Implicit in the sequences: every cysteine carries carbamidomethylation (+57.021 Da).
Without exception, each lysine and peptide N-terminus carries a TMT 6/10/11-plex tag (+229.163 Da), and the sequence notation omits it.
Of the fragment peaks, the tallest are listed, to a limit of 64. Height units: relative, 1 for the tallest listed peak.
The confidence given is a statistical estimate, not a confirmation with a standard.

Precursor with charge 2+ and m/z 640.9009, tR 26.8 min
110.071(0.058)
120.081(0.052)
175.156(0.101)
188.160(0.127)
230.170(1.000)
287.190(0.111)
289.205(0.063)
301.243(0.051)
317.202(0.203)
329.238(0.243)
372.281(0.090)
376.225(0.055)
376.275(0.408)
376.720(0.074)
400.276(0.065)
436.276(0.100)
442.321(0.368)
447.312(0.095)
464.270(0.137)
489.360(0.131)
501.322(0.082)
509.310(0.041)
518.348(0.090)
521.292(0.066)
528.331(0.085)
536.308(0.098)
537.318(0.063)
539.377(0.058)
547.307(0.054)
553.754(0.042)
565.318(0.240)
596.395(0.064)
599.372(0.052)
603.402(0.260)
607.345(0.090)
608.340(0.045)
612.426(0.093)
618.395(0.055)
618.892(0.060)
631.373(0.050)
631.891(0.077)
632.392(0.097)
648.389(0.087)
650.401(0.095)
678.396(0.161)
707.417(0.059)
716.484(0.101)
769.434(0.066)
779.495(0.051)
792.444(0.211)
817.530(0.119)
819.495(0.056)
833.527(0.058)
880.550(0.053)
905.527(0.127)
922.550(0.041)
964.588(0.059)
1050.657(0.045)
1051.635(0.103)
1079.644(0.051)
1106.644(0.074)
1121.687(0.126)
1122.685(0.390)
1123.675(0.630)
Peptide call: SFTINLK
Match confidence: confident
Calculated mass: 1279.7906 Da
Precursor error: -2.6 ppm
Backbone bonds with an ion: 6 of 6
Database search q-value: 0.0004
Measured neutral mass: 1279.787 Da
Matched peaks:
376.275	y1
489.360	y2
603.402	y3
716.484	y4
817.530	y5
317.202	b1
464.270	b2
565.318	b3
678.396	b4
792.444	b5
905.527	b6
547.307	b3-H2O
289.205	a1
436.276	a2
537.318	a3
631.891	precursor-H2O++
632.392	precursor-NH3++
120.081	imm(F)
230.170	tag ion

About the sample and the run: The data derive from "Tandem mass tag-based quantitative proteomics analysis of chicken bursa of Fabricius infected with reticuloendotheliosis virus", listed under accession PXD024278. The sample was obtained from Gallus gallus. Conditions of this sample: strain: specific-pathogen-free chicken; material: bursa of Fabricius; fraction: 5. Enzymatic digestion was performed using trypsin. How were the spectra acquired? On Q Exactive Plus, using HCD.